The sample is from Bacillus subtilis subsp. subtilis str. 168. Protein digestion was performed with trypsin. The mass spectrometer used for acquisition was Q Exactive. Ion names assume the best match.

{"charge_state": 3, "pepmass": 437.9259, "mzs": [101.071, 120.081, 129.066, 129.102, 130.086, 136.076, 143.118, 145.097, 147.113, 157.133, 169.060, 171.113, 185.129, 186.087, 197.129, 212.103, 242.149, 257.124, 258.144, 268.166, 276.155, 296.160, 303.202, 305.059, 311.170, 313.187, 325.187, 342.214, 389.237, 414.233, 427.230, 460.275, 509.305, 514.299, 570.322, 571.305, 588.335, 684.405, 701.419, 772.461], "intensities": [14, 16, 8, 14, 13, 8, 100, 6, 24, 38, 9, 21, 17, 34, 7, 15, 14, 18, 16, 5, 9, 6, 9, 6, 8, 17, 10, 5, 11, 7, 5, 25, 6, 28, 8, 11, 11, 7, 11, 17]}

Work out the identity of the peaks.
147.113,y1 +K
276.155,y2 +E
389.237,y3 +L
460.275,y4 +A
588.335,y5 +Q
701.419,y6 +L
772.461,y7 +A
171.113,b2 +GL
427.230,b5 +GQA
129.102,y1-H2O
130.086,y1-NH3
258.144,y2-H2O
570.322,y5-H2O
571.305,y5-NH3
143.118,a2
157.133,internal-AI-CO
185.129,internal-AI
186.087,internal-GQ
242.149,internal-LQ
257.124,internal-GQA
313.187,internal-QAI
101.071,imm(Q)

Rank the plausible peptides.
GLGQAIALQALEK 0.99